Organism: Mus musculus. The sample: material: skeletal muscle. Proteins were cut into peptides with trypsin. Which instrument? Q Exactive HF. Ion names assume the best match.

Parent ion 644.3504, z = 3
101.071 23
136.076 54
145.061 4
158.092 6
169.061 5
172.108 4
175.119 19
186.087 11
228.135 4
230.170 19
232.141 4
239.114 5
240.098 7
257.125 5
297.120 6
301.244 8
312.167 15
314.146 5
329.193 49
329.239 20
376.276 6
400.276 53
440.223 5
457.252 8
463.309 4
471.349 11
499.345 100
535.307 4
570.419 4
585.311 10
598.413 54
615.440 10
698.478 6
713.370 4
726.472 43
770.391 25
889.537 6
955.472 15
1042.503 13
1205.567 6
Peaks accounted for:
499.35 → b3
598.41 → b4
136.08 → imm Y
400.28 → b2
329.19 → y3
726.47 → b5
770.39 → y7
101.07 → imm Q
329.24 → b1
230.17 → intact tag
175.12 → y1
955.47 → y9
312.17 → y3-NH3
1042.50 → y10
186.09 → internal GQ
471.35 → a3
585.31 → y5
301.24 → a1
457.25 → y4
698.48 → a5
158.09 → y1-NH3
889.54 → b6
1205.57 → y11
314.15 → internal QGQ
257.13 → internal QQ
440.22 → y4-NH3
145.06 → internal SG
570.42 → a4
232.14 → y2
713.37 → y6
228.14 → internal VQ
Peptide: (tmt)-VAVVQYSGQGQQQPGR (prob. 99%)
Theoretical neutral mass: 1930.0224 Da | Precursor mass error: +3.6 ppm | Cleavages seen: 14 of 15 | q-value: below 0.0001 | Protein: Collagen alpha-1(VI) chain (Col6a1, Q04857) | Protein positions: 870-885 | Measured neutral mass: 1930.029 Da | Order not fixed by the main ion series: G8-Q9